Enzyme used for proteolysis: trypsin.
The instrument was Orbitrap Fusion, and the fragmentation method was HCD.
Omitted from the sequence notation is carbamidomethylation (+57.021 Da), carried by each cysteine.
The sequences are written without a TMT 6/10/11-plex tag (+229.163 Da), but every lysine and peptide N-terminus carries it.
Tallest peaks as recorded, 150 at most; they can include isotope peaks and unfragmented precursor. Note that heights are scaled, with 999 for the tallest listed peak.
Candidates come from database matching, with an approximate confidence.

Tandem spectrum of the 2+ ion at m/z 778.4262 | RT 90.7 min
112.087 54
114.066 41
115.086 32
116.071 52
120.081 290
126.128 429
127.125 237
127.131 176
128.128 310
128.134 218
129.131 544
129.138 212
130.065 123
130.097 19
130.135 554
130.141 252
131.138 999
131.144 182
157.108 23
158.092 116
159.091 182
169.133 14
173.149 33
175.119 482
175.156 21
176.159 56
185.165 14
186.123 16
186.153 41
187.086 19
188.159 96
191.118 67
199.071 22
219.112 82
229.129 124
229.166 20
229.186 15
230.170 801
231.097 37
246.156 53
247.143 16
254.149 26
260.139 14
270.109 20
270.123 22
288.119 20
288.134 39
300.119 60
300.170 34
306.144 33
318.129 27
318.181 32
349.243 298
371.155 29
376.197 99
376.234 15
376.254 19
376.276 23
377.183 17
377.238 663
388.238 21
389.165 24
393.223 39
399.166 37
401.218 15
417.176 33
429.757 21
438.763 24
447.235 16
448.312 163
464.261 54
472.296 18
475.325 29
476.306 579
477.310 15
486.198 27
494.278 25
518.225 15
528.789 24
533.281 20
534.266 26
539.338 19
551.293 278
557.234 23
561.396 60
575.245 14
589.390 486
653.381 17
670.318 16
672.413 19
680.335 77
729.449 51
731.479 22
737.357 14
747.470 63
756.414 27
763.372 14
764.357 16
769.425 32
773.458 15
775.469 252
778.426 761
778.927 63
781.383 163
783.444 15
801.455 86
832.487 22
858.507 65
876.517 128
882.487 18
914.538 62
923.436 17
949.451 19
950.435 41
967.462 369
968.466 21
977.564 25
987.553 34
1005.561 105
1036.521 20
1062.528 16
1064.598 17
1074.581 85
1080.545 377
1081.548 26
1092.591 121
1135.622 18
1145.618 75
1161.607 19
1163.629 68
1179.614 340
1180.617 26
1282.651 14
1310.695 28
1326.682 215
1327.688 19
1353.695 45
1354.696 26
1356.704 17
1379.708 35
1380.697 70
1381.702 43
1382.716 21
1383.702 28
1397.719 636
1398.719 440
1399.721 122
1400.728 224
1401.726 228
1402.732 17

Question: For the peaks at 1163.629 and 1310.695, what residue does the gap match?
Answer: The interval measures 147.066 and matches phenylalanine (F), residue mass 147.068.

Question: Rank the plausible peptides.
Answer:
  FVIWTESAFAR (very high, 99%)

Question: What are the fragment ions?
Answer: 175.119 is y1 +R; 246.156 is y2 +A; 393.223 is y3 +F; 464.261 is y4 +A; 551.293 is y5 +S; 680.335 is y6 +E; 781.383 is y7 +T; 967.462 is y8 +W; 1080.545 is y9 +I; 1179.614 is y10 +V; 377.238 is b1 +F; 476.306 is b2 +V; 589.390 is b3 +I; 775.469 is b4 +W; 876.517 is b5 +T; 1005.561 is b6 +E; 1092.591 is b7 +S; 1163.629 is b8 +A; 1310.695 is b9 +F; 157.108 is y1-H2O; 158.092 is y1-NH3; 229.129 is y2-NH3; 376.197 is y3-NH3; 447.235 is y4-NH3; 533.281 is y5-H2O; 534.266 is y5-NH3; 763.372 is y7-H2O; 764.357 is y7-NH3; 949.451 is y8-H2O; 950.435 is y8-NH3; 1062.528 is y9-H2O; 1161.607 is y10-H2O; 858.507 is b5-H2O; 987.553 is b6-H2O; 1074.581 is b7-H2O; 1145.618 is b8-H2O; 349.243 is a1; 448.312 is a2; 561.396 is a3; 747.470 is a4; 977.564 is a6; 1064.598 is a7; 769.425 is p-H2O++; 778.426 is p++; 191.118 is internal-AF-CO; 219.112 is internal-AF; 231.097 is internal-TE; 260.139 is internal-WT-CO; 270.109 is internal-ESA-H2O; 270.123 is internal-WT-H2O; 288.119 is internal-ESA; 288.134 is internal-WT; 300.119 is internal-TES-H2O; 300.170 is internal-IW; 306.144 is internal-SAF; 318.129 is internal-TES; 377.183 is internal-SAFA; 389.165 is internal-TESA; 399.166 is internal-WTE-H2O; 401.218 is internal-IWT; 417.176 is internal-WTE; 112.087 is R-NH3 immonium; 120.081 is F immonium; 159.091 is W immonium; 230.170 is tag ion; 126.128 is reporter ion; 127.125 is reporter ion; 127.131 is reporter ion; 128.128 is reporter ion; 128.134 is reporter ion; 129.131 is reporter ion; 129.138 is reporter ion; 130.135 is reporter ion; 130.141 is reporter ion; 131.138 is reporter ion; 131.144 is reporter ion; 477.310 is b2 iso1; 778.927 is p++ iso1; 968.466 is y8 iso1; 1081.548 is y9 iso1; 1180.617 is y10 iso1

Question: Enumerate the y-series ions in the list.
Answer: y1, y2, y3, y4, y5, y6, y7, y8, y9 and y10.

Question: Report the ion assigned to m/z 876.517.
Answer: The peak at m/z 876.517 is b5: the first 5 residues (FVIWT), charge 1+.

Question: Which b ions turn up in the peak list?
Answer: b1, b2, b3, b4, b5, b6, b7, b8 and b9.

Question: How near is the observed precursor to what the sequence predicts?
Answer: Theoretical m/z = 778.4272, thus error = -1.2 ppm.